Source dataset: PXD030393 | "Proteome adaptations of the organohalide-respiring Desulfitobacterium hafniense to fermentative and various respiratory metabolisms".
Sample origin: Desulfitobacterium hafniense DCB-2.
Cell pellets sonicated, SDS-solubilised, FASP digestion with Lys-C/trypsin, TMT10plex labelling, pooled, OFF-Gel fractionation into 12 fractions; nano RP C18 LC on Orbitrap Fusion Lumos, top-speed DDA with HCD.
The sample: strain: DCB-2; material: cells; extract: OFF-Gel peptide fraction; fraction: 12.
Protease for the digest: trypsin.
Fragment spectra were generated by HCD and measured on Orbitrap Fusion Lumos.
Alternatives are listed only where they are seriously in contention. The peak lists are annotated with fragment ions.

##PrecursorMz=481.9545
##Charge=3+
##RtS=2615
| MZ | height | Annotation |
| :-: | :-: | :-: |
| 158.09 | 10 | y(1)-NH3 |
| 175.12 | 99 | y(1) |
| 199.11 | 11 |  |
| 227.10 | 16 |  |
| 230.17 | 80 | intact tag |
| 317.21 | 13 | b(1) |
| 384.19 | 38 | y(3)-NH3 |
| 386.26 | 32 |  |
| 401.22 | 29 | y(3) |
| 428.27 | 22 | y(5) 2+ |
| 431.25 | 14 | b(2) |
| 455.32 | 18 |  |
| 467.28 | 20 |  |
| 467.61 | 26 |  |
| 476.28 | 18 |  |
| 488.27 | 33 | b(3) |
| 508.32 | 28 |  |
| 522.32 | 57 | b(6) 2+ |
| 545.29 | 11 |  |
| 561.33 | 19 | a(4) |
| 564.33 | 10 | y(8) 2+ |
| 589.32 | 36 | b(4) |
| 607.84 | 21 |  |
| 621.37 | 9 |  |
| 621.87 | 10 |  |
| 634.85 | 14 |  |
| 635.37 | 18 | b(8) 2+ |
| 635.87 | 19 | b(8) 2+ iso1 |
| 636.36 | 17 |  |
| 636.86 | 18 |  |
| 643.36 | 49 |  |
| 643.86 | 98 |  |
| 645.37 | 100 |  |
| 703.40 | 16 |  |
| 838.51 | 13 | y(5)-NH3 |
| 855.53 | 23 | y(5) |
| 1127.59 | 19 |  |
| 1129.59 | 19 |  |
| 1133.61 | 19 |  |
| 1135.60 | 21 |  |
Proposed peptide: [TMT6plex]-SNGTPK[TMT6plex]PER (prob. 0.99)
PTMs: a TMT 6/10/11-plex tag on the N-terminus and a TMT 6/10/11-plex tag on K6; Chemical formula: C56[13C]8H108N16[15N]2O19; Theoretical neutral mass: 1442.8247 Da; Precursor error: +11.7 ppm; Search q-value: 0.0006; Organism: Desulfitobacterium hafniense; Precursor neutral mass: 1442.842 Da; Cleavage: one end was not made by the enzyme; Order not shown by the fragments: P5-K6, P7-E8